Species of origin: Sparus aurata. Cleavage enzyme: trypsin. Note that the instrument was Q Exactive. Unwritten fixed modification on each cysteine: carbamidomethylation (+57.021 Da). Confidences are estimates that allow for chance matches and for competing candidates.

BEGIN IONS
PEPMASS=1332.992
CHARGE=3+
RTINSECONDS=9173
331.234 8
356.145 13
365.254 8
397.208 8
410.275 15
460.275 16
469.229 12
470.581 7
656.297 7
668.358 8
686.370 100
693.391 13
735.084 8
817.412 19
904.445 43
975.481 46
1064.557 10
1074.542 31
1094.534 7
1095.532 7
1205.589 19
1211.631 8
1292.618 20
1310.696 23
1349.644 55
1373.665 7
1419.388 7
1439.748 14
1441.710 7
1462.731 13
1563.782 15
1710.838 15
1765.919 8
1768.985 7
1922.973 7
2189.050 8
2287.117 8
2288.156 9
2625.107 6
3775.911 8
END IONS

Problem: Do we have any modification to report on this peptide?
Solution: None to report.

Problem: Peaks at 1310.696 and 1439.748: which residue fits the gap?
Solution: Observed 129.052, residue mass 129.043, matched to glutamate (E).

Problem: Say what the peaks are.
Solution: y3 at 331.234, y4 at 460.275, y6 at 686.370, y7 at 817.412, y8 at 904.445, y9 at 975.481, y10 at 1074.542, y11 at 1205.589, y12 at 1292.618, y13 at 1349.644, y14 at 1462.731, y15 at 1563.782, y16 at 1710.838, y18 at 1922.973, b4 at 410.275, b7 at 693.391, b10 at 1064.557, b11 at 1211.631, b12 at 1310.696, b13 at 1439.748, b21^2+ at 1094.534, b22 at 2287.117, y6-H2O at 668.358, int PEE at 356.145, int LPAD at 397.208, int PEEI at 469.229

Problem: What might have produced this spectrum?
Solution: KAPLPADLEEFVEGSGDDGFIVFTLGSMVASMPEEIAK
Certainty: 0.99

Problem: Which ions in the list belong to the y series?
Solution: y3, y4, y6, y7, y8, y9, y10, y11, y12, y13, y14, y15, y16 and y18.

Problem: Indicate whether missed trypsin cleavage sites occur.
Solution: After K1; 1 in total.

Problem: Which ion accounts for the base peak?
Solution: m/z 686.370 is labelled y6, which refers to the last 6 residues (PEEIAK), charge 1+.